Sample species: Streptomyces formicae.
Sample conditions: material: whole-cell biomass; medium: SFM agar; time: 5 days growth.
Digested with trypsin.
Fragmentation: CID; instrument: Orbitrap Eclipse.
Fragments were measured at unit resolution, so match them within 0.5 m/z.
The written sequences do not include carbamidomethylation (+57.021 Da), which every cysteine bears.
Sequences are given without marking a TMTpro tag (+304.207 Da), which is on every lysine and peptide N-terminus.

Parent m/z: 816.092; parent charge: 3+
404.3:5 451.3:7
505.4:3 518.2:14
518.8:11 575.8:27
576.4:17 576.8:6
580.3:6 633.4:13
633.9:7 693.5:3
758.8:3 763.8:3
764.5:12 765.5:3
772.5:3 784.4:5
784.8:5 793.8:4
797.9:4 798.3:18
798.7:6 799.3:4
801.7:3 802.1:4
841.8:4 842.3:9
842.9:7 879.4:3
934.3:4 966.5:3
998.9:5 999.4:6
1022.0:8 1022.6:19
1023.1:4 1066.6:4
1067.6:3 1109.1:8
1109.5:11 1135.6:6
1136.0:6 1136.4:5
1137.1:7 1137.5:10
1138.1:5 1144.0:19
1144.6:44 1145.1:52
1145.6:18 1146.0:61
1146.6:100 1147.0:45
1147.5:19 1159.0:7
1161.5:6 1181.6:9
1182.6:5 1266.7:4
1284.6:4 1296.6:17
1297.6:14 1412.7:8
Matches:
1. VTSMELTDDDRDALEK 99%
Calculated monoisotopic mass: 2445.2554 Da | Share of listed intensity explained: 25% | Bonds covered: 12 of 15 | Neutral mass: 2445.254 Da | Order not fixed by the main ion series: S3-E5, L6-T7
Annotated peaks:
* 575.8 = y7++
* 798.3 = y11++
* 1296.6 = b9+
* 1297.6 = b9+ isotope
* 518.2 = y6++
* 633.4 = y8++
* 764.5 = y4+
* 1181.6 = b8+
* 842.3 = b12++
* 1022.0 = y15++
* 451.3 = y1+
* 580.3 = y2+
* 1182.6 = b8+ isotope
* 784.4 = b11++
* 404.3 = b1+
* 1066.6 = b7+
* 765.5 = y4+ isotope
* 879.4 = y5+
* 693.5 = y3+
* 1067.6 = b7+ isotope
* 505.4 = b2+